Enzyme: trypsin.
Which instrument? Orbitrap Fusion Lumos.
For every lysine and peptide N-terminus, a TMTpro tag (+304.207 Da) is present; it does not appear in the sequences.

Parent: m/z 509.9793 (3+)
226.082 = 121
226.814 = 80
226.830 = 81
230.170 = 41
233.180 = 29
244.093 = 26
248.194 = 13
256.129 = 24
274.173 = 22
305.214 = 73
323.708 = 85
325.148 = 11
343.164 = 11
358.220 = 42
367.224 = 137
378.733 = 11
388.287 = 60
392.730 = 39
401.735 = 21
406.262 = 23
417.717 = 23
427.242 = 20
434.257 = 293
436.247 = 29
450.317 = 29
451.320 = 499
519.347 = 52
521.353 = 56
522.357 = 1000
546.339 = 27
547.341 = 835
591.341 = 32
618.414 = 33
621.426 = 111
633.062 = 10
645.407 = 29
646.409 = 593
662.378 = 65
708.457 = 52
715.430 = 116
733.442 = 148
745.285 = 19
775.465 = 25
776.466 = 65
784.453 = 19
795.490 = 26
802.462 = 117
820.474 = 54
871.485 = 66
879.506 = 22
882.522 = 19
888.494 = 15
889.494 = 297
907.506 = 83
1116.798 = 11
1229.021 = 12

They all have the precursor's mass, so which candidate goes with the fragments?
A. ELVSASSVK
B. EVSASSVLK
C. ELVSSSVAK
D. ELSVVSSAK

C.

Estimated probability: 0.99
Peaks accounted for:
- y1, 451.320
- y2, 522.357
- y3, 621.426
- y4, 708.457
- y5, 795.490
- y6, 882.522
- b1, 434.257
- b2, 547.341
- b3, 646.409
- b4, 733.442
- b5, 820.474
- b6, 907.506
- b4-H2O, 715.430
- b5-H2O, 802.462
- b6-H2O, 889.494
- a1, 406.262
- a2, 519.347
- a3, 618.414
- a6, 879.506
- intact tag, 305.214